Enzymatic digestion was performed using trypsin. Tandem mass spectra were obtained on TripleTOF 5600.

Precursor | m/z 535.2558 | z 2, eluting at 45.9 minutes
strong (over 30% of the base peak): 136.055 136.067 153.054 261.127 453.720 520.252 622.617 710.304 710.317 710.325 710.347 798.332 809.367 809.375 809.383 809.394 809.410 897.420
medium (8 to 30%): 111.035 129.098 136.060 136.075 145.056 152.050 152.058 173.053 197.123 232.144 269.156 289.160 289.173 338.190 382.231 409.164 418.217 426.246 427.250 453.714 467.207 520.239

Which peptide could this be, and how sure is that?
YPVYEEGGR
Probability correct: 0.98

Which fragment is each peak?
| m/z | ion |
|---|---|
| 136.075 | Imm-Y |
| 232.144 | y(2) |
| 261.127 | b(2) |
| 289.160 | y(3) |
| 453.720 | y(8)^2 |
| 710.304 | y(6) |
| 809.375 | y(7) |

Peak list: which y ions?
y2, y3, y6, y7 and y8.

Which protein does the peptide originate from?
Large ribosomal subunit protein bL28c (CHLRE_06g265800v5, A8HWS8), residues 154 to 162.

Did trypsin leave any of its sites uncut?
No, none.